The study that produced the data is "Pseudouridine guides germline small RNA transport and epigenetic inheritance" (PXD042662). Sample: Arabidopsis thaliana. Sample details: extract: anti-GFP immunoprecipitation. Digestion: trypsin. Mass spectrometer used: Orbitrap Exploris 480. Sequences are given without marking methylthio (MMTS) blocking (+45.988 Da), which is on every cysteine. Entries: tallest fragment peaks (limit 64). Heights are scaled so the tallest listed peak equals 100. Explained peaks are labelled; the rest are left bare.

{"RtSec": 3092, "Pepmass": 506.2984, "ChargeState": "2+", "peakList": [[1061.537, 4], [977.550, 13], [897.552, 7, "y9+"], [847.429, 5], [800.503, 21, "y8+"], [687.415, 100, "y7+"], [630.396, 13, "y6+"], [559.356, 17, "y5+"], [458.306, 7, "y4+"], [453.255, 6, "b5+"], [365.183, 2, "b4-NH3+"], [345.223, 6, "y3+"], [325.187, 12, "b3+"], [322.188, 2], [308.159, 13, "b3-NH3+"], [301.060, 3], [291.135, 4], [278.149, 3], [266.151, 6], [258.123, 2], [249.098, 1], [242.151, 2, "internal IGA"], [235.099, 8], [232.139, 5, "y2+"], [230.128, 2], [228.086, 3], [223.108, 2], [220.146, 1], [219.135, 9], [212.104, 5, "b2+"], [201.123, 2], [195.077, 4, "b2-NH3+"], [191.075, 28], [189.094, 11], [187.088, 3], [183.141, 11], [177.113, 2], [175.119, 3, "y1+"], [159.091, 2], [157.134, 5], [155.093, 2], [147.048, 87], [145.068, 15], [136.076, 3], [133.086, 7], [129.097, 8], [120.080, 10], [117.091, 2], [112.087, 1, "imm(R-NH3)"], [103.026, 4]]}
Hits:
1. NPIGATLIGR, 99%
Modifications: none; Monoisotopic mass: 1010.5873 Da; Error: -5.0 ppm; Bond coverage: 9 of 9; Precursor neutral mass: 1010.582 Da; Cleavage: one end was not made by the enzyme; Order not shown by the fragments: none